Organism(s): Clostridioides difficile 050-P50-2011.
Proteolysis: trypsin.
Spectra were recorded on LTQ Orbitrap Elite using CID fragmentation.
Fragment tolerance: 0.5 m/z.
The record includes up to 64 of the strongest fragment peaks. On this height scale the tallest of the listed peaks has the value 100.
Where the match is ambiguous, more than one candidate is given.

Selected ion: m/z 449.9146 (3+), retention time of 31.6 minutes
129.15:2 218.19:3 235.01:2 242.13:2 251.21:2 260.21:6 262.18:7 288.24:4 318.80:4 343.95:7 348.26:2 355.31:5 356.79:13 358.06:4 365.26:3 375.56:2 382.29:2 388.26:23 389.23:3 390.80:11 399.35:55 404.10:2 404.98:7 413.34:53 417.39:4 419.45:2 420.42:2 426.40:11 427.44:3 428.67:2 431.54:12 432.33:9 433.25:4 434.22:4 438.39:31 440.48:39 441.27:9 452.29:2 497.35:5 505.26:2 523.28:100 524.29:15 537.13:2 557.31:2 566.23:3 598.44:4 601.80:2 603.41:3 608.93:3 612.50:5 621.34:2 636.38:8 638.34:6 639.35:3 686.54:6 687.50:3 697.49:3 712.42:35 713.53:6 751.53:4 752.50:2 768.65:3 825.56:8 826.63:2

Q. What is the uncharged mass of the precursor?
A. The neutral mass is 1346.722 Da, from (m/z − 1.00728) × 3.

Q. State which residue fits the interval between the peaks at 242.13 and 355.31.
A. A difference of 113.18 is observed; it matches leucine or isoleucine (L/I), residue mass 113.08.

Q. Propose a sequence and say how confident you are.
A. KILNENIASM[Oxidation]AK [secure]

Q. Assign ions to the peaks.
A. 129.15 is y1-H2O+, 218.19 is y2+, 242.13 is b2+, 318.80 is y6++, 355.31 is b3+, 356.79 is b6++, 365.26 is y3+, 413.34 is b7++, 431.54 is y8-H2O++ or y8-NH3++, 434.22 is y4-H2O+, 440.48 is y8++, 497.35 is y9++, 505.26 is y5-H2O+, 523.28 is y5+, 524.29 is y5+ isotope, 598.44 is b5+, 636.38 is y6+, 712.42 is b6+, 713.53 is b6+ isotope, 825.56 is b7+, 826.63 is b7+ isotope

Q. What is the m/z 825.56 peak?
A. m/z 825.56 is b7+: the first 7 residues (KILNENI), charge 1+.

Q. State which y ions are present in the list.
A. y2, y3, y5, y6, y8 and y9.